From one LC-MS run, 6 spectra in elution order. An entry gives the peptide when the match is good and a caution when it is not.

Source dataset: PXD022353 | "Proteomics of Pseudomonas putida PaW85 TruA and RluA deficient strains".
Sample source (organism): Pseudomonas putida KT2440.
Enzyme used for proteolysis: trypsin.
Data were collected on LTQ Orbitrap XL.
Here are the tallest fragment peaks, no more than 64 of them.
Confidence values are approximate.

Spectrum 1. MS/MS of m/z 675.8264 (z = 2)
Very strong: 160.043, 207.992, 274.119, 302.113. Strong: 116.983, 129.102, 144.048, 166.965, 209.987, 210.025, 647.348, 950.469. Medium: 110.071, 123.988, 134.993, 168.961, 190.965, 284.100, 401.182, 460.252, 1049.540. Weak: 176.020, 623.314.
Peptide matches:
1. DWVAQQYGANKA (prob. 90%)
Organism: Pseudomonas putida; Order not shown by the fragments: D1-W2, A4-Q6, G8-A12
Marked peaks: 302.113 (b_2), 274.119 (a_2), 950.469 (y_9), 401.182 (b_3), 284.100 (b_2-H2O), 1049.540 (y_10), 460.252 (y_5), 623.314 (y_6)

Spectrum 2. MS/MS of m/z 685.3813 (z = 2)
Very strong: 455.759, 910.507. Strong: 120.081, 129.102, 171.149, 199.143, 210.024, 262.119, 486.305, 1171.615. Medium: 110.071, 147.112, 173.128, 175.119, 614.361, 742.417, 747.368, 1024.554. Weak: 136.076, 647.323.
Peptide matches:
1. VVFNPAQQPTLR (prob. 99%)
Organism: Pseudomonas putida; Order not shown by the fragments: P5-A6, P9-L11
Marked peaks: 910.507 (y_8), 455.759 (y_8++), 120.081 (imm F), 171.149 (a_2), 199.143 (b_2), 1171.615 (y_10), 486.305 (y_4), 262.119 (internal-FN), 1024.554 (y_9), 742.417 (y_6), 614.361 (y_5), 175.119 (y_1)

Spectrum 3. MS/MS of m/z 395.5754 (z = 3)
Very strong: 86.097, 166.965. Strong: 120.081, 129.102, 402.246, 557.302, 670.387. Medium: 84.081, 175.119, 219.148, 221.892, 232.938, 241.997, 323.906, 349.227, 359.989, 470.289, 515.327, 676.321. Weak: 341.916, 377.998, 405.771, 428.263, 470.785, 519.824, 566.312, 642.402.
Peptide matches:
1. RTGLELLGGIR (prob. 99%)
Organism: Pseudomonas putida; Order not shown by the fragments: R1-L4, G8-I10
Marked peaks: 86.097 (imm L/I), 402.246 (y_4), 557.302 (b_5), 670.387 (b_6), 515.327 (y_5), 175.119 (y_1), 428.263 (b_4)

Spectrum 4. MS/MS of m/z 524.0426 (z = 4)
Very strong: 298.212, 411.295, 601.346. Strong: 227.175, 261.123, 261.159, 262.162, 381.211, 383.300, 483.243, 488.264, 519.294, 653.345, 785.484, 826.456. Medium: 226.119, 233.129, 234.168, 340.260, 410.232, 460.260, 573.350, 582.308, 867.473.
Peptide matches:
1. RSMILPQMVGLTIAVHNGR (prob. 90%)
Organism: Pseudomonas putida; Order not shown by the fragments: R1-I4, P6-Q7, M8-V9, G10-L11, T12-I13, H16-R19
Marked peaks: 601.346 (b_5), 653.345 (y_6), 488.264 (b_4), 826.456 (b_7), 483.243 (y_4), 519.294 (y_10++), 573.350 (a_5), 582.308 (y_5), 867.473 (y_8)

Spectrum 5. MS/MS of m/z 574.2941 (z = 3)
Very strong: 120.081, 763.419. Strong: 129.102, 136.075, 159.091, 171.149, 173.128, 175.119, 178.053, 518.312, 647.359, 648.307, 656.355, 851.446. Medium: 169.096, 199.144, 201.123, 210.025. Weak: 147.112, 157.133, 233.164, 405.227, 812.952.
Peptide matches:
1. VTNAQQDLGFELMVR (prob. 90%)
Organism: Pseudomonas putida; Order not shown by the fragments: V1-T2, N3-L8, G9-F10, M13-V14
Marked peaks: 120.081 (imm F), 851.446 (y_7), 175.119 (y_1), 518.312 (y_4), 647.359 (y_5), 173.128 (a_2), 201.123 (b_2), 405.227 (y_3)

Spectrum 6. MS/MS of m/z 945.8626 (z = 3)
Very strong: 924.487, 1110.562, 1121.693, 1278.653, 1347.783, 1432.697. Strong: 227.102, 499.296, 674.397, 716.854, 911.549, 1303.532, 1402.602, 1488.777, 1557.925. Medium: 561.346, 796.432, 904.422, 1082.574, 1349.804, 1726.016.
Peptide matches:
1. RAASLPAEQWPAPLPEPLPIEAAGLLK (prob. 45%)
2. RAASLPAEQWPAPLPEPLPIEAAGILK (prob. 45%)
I/L variants: identical fragment masses.
Marked peaks, assuming the first: 1347.783 (y_13), 1110.562 (b_10), 1278.653 (b_12), 924.487 (b_9), 1121.693 (y_11), 911.549 (y_9), 1557.925 (y_15), 674.397 (y_13++), 1488.777 (b_14), 499.296 (b_5), 227.102 (internal-PE), 1082.574 (a_10), 796.432 (b_8), 1726.016 (y_17), 561.346 (y_11++)